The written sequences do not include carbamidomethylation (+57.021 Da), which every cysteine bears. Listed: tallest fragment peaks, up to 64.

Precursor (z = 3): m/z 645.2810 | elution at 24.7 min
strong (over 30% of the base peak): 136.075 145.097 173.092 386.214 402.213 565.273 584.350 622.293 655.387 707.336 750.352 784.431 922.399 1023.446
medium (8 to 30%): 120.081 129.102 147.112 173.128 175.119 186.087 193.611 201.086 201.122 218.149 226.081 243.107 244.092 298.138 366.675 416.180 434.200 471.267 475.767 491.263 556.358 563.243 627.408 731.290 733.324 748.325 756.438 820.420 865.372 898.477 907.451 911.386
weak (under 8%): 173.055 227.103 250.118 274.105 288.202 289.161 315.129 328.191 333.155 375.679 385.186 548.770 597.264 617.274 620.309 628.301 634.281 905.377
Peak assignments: 175.12 = y_1, 289.16 = y_3, 402.21 = y_4, 565.27 = y_5, 622.29 = y_6, 750.35 = y_7, 375.68 = y_7++, 865.37 = y_8, 922.40 = y_9, 1023.45 = y_10, 173.09 = b_2, 416.18 = b_4, 563.24 = b_5, 634.28 = b_6, 748.33 = b_7, 911.39 = b_8, 385.19 = y_4-NH3, 733.32 = y_7-NH3, 905.38 = y_9-NH3, 731.29 = b_7-NH3, 145.10 = a_2, 173.06 = internal GD, 186.09 = internal AN, 201.09 = internal AE, 226.08 = internal EN-H2O, 244.09 = internal EN, 274.11 = internal TGD, 315.13 = internal AEN, 333.16 = internal NFA, 120.08 = imm(F), 136.08 = imm(Y)
Likeliest peptide: TAENFANYTGDQGYP[Oxidation]GGR
Conf.: leaning, 70%
Runners-up: something else (doubtful, 30%)
Precursor neutral mass: 1932.821 Da

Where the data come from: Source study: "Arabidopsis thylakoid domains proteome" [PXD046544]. The sample is from Arabidopsis thaliana. Sample details: strain: Col-0; genotype: wild type; material: thylakoid grana fraction. The peptides result from digestion with trypsin. Acquisition details: instrument Q Exactive, fragmentation HCD.